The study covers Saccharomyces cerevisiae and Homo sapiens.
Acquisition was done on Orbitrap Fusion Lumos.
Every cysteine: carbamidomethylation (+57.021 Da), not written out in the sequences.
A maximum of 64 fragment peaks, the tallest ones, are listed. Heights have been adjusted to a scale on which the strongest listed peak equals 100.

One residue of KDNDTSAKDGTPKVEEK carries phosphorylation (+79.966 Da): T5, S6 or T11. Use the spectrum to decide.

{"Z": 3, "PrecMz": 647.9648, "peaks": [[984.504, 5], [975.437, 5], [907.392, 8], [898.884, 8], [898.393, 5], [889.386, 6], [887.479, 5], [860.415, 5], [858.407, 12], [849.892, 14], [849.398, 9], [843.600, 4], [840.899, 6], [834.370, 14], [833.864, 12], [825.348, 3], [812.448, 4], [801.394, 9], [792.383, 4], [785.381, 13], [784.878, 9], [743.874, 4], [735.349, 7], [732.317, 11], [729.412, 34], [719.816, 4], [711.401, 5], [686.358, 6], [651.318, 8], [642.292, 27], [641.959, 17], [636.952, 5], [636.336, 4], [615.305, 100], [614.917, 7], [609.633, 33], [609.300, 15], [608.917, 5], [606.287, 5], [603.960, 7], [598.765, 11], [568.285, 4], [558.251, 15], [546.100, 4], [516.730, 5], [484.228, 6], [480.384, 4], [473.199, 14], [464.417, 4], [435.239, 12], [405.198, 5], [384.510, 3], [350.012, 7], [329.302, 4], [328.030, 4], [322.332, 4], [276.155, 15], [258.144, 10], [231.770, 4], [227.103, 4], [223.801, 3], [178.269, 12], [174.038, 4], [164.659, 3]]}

A modification at T11 accounts for y8++ at 484.228, b7 at 732.317 and b9 at 975.437, whereas one at S6 does not. The signal assigned to y8++ at 484.228, b7 at 732.317 and b9 at 975.437 is compatible with T11 and not with T5. site: T11 | peptide: KDNDTSAKDGT[+79.9663]PKVEEK.

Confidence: confident, 99%
Annotation: y2 +EK 276.16 | y3 +E 405.20 | y6 +PKV 729.41 | y8++ +GT[+79.9663] 484.23 | y13++ 735.35 | y15++ +ND 849.89 | y16++ +D 907.39 | b4 473.20 | b7 +TSA 732.32 | b8 +K 860.42 | b9 +D 975.44 | b10++ +G 516.73 | b13++ +T[+79.9663]PK 719.82 | b15++ +VE 833.86 | b16++ +E 898.39 | y2-H2O 258.14 | y6-H2O 711.40 | y7-H3PO4 812.45 | y8-H3PO4++ 435.24 | y9-H3PO4 984.50 | y13-H3PO4++ 686.36 | y14-H3PO4++ 743.87 | y16-H3PO4++ 858.41 | y16-NH3++ 898.88 | b2-NH3 227.10 | b11-H3PO4++ 558.25 | b15-H3PO4++ 784.88 | b15-NH3++ 825.35 | b16-H3PO4++ 849.40 | b16-H2O++ 889.39 | p-H3PO4+++ 615.31 | p-H2O+++ 641.96 | p-NH3+++ 642.29 | b15-H3PO4++ 13C 785.38 | b15++ 13C 834.37